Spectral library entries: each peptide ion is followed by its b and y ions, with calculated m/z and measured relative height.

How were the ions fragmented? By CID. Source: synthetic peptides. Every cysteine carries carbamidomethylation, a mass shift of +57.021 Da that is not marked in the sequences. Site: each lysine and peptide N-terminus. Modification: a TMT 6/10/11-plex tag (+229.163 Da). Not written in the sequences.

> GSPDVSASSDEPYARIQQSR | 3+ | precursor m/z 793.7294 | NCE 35
287.192	2	b(1)
374.224	7	b(2)
390.210	4	y(3)
394.230	2	y(6)²⁺
429.749	2	y(7)²⁺
471.276	2	b(3)
511.281	2	y(8)²⁺
518.268	4	y(4)
559.807	65	y(9)²⁺
586.303	40	b(4)
624.328	100	y(10)²⁺
631.352	11	y(5)
681.842	6	y(11)²⁺
685.372	16	b(5)
725.358	5	y(12)²⁺
768.874	22	y(13)²⁺
772.404	33	b(6)
787.453	12	y(6)
804.392	3	y(14)²⁺
843.441	13	b(7)
847.908	6	y(15)²⁺
858.490	3	y(7)
874.918	6	b(15)²⁺
897.442	59	y(16)²⁺
930.473	6	b(8)
931.460	7	b(16)²⁺
954.956	3	y(17)²⁺
995.489	11	b(17)²⁺
1003.482	24	y(18)²⁺
1017.505	3	b(9)
1046.998	2	y(19)²⁺
1059.519	9	b(18)²⁺
1103.035	16	b(19)²⁺
1118.607	3	y(9)
1132.532	67	b(10)
1247.649	4	y(10)
1261.575	19	b(11)
1358.627	2	b(12)

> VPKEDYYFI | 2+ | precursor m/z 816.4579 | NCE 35
279.170	1	y(2)
329.239	18	b(1)
442.234	2	y(3)
456.800	9	b(4)²⁺
514.313	100	b(5)²⁺
595.845	20	b(6)²⁺
652.342	2	y(8)²⁺
677.376	66	b(7)²⁺
750.911	71	b(8)²⁺
783.549	2	b(3)
912.592	1	b(4)
1027.619	5	b(5)
1190.682	3	b(6)
1303.677	66	y(8)
1353.745	3	b(7)

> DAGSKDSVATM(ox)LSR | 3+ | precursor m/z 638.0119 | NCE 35
516.790	100	b(6)²⁺
645.359	9	b(9)²⁺
784.419	18	y(13)²⁺
880.456	18	y(8)

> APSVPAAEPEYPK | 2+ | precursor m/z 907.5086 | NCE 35
301.207	18	b(1)
376.276	9	y(1)
473.328	39	y(2)
485.292	19	b(3)
567.306	1	y(8)²⁺
584.361	46	b(4)
615.832	14	y(9)²⁺
636.392	17	y(3)
665.366	2	y(10)²⁺
681.413	1	b(5)
752.450	4	b(6)
757.409	62	y(12)²⁺
765.434	2	y(4)
823.488	7	b(7)
862.487	82	y(5)
952.530	35	b(8)
991.530	5	y(6)
1062.567	12	y(7)
1133.604	4	y(8)
1178.625	15	b(10)
1230.657	100	y(9)
1329.725	3	y(10)
1341.689	24	b(11)
1438.742	1	b(12)
1513.810	37	y(12)

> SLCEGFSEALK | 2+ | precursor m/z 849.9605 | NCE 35
317.202	21	b(1)
376.276	92	y(1)
430.286	26	b(2)
489.360	34	y(2)
490.784	8	y(7)²⁺
555.306	4	y(8)²⁺
560.397	42	y(3)
590.317	23	b(3)
689.440	57	y(4)
691.863	11	y(10)²⁺
719.360	70	b(4)
776.381	100	b(5)
923.540	51	y(6)
980.561	75	y(7)
1010.481	28	b(7)
1109.604	34	y(8)
1139.524	55	b(8)
1210.561	40	b(9)
1269.635	36	y(9)
1323.645	43	b(10)
1382.719	17	y(10)